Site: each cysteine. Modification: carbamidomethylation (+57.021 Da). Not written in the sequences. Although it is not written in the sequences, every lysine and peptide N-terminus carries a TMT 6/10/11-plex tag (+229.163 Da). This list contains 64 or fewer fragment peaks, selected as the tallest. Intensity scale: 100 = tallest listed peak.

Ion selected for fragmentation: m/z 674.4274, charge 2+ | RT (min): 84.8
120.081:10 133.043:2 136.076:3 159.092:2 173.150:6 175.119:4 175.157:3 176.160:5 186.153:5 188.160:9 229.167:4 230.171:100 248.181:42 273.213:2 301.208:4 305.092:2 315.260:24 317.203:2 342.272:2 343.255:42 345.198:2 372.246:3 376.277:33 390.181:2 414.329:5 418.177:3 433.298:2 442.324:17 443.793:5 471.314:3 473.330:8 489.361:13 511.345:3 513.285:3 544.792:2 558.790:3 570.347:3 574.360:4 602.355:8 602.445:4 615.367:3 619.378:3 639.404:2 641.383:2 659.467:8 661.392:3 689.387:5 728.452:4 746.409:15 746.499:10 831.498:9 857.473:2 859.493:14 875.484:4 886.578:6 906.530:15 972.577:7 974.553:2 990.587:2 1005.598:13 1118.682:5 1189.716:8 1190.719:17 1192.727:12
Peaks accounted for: 133.043: immonium C(cam), 230.171: cleaved tag, 305.092: internal-CSG, 315.260: a1, 343.255: b1, 376.277: y1, 414.329: a2, 418.177: internal-CSGL, 442.324: b2, 489.361: y2, 574.360: a3, 602.355: b3, 602.445: y3, 659.467: y4, 661.392: a4, 689.387: b4, 746.409: b5, 746.499: y5, 831.498: a6, 859.493: b6, 906.530: y6, 972.577: b7, 1005.598: y7
First choice: LVCSGLLK (prob. 99%)
Formula: C55[13C]8H112N12[15N]2O15S; Precursor error: +3.0 ppm; Protein match: Prenylcysteine oxidase 1-like (Pcyox1l, Q8C7K6); Protein's organism: Mus musculus; Neutral mass: 1346.840 Da

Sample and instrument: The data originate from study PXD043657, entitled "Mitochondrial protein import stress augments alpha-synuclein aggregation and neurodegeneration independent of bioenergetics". The sample material stems from Mus musculus. Conditions of this sample: material: spinal cord, Triton X-100 insoluble fraction; extract: 0.5% Triton X-100 insoluble fraction. Proteolytic enzyme: trypsin. The experiment used Orbitrap Fusion Lumos as its mass spectrometer.